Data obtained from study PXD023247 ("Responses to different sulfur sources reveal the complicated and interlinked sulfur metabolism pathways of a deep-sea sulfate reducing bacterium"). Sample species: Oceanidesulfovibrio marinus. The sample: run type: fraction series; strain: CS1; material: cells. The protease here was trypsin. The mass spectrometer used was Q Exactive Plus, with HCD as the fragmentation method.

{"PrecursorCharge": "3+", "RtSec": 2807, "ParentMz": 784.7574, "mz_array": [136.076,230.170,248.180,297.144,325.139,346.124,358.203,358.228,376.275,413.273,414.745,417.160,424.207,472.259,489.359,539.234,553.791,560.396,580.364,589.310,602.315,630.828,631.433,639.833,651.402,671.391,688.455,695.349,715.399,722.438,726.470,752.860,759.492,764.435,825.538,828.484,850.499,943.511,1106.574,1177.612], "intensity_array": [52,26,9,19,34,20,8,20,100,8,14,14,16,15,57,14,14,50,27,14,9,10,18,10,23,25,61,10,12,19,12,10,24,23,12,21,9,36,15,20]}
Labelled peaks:
m/z 376.275: y1 +K(+229.16)
m/z 489.359: y2 +L
m/z 560.396: y3 +A
m/z 631.433: y4 +A
m/z 688.455: y5 +G
m/z 759.492: y6 +A
m/z 358.228: b1 +(+229.16)-Q
m/z 602.315: b3 +PM(+15.99)
m/z 715.399: b4 +L
m/z 828.484: b5 +L
m/z 943.511: b6 +D
m/z 1106.574: b7 +Y
m/z 1177.612: b8 +A
m/z 651.402: b4-CH4SO
m/z 346.124: TED internal
m/z 417.160: ATED internal
m/z 136.076: imm Y
m/z 230.170: intact tag
What it could be:
- (+229.16)-QPM(+15.99)LLDYATEDAAGAALK(+229.16)	very strong, 99%
Modified residues: a TMT 6/10/11-plex tag on the N-terminus, oxidation on M3 and a TMT 6/10/11-plex tag on K18; Intensity explained: 63%; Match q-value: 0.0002; Precursor neutral mass: 2351.250 Da; Order not shown by the fragments: P2-M3, T9-A12